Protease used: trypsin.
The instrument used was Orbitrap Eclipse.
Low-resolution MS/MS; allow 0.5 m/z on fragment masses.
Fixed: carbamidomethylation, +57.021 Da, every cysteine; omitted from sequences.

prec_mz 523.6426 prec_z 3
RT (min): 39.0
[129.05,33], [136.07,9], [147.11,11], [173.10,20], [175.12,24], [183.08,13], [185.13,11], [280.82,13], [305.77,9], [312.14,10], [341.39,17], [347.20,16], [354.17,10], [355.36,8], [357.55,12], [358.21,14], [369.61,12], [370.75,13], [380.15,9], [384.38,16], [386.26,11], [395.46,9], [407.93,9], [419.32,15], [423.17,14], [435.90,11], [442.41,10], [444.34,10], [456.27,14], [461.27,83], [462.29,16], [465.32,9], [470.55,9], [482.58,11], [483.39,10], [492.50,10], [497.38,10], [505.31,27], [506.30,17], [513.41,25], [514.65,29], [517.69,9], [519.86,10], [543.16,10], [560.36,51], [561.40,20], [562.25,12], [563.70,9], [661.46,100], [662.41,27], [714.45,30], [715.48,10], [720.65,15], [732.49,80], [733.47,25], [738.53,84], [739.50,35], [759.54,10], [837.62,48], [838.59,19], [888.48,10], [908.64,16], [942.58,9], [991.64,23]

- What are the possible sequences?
  KLLTGPAGVATVNATR (confident, 99%)

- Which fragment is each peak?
  y6 661.46
b8 738.53
y4 461.27
y7 732.49
y5 560.36
b9 837.62
b8 13C 739.50
y7-H2O 714.45
y6 13C 662.41
b11++ 505.31
y7 13C 733.47
b5 513.41
y1 175.12
b11-H2O 991.64
y5 13C 561.40
b9 13C 838.59
b7++ 341.39
y3 347.20
y4 13C 462.29
b10 908.64
b9++ 419.32
y5++ 280.82
y9 888.48
b6++ 305.77
y10-NH3 942.58

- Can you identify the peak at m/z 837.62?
  m/z 837.62: b9, the first 9 residues (KLLTGPAGV), charge 1+.

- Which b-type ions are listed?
  b5, b6, b7, b8, b9, b10 and b11.

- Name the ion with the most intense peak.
  m/z: 661.46 | Ion: y6 | Description: the last 6 residues (TVNATR), charge 1+

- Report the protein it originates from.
  Myosin regulatory light chain, putative (TGME49_315780, A0A125YT29), residues 191 to 206.